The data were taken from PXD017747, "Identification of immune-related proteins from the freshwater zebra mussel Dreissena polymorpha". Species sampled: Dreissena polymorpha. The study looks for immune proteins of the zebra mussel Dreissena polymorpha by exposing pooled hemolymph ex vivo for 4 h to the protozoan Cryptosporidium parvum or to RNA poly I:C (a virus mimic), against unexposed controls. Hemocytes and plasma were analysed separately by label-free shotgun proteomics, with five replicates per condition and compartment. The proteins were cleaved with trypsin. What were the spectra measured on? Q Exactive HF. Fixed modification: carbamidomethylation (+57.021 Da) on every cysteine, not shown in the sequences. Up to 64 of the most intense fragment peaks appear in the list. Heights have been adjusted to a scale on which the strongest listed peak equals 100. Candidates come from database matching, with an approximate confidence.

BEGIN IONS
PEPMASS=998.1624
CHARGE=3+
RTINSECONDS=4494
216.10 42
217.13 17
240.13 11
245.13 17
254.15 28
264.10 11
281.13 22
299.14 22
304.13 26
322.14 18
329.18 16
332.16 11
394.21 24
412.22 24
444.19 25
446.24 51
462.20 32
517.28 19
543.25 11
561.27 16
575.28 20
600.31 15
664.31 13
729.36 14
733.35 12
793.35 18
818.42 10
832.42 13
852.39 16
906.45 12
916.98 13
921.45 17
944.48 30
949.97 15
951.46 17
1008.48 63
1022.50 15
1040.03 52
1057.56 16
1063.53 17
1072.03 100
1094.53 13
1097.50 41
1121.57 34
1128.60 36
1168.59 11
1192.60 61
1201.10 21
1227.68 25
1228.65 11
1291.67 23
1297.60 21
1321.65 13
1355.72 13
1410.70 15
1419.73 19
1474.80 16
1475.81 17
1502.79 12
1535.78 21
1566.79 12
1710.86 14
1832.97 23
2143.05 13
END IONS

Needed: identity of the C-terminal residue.
Arginine (R).

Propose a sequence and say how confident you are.
GTISAYGTVPFSTGSFQVAISKEM[Oxidation]APSSR (confident, 99%)

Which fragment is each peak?
245.13 (y(2)-NH3), 254.15 (b(3)-H2O), 304.13 (internal SAY-H2O), 322.14 (internal SAY), 332.16 (y(3)-NH3), 412.22 (b(5)-H2O), 446.24 (y(4)), 517.28 (y(5)), 575.28 (b(6)-H2O), 600.31 (y(6)-CH4SO), 664.31 (y(6)), 729.36 (y(7)-CH4SO), 733.35 (b(8)-H2O), 793.35 (y(7)), 818.42 (y(15)-H2O^2), 832.42 (b(9)-H2O), 906.45 (y(17)^2), 921.45 (y(8)), 944.48 (y(9)-CH4SO), 949.97 (y(18)^2), 1008.48 (y(9)), 1040.03 (y(20)-CH4SO^2), 1063.53 (y(20)-NH3^2), 1072.03 (y(20)^2), 1121.57 (y(10)), 1128.60 (y(11)-CH4SO), 1192.60 (y(11)), 1227.68 (y(12)-CH4SO), 1291.67 (y(12)), 1321.65 (b(14)-H2O), 1355.72 (y(13)-CH4SO), 1419.73 (y(13)), 1502.79 (y(14)-CH4SO), 1566.79 (y(14)), 1710.86 (y(16)), 2143.05 (y(20))

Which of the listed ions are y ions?
y4, y5, y6, y7, y8, y9, y10, y11, y12, y13, y14, y16, y17, y18 and y20.

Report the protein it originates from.
Uncharacterized protein (DPMN_108715, A0A9D4K9F4), residues 549 to 577.

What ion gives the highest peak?
The ion y(20)^2 gives the peak at m/z 1072.03; it corresponds to the last 20 residues (PFSTGSFQVAISKEMAPSSR), charge 2+.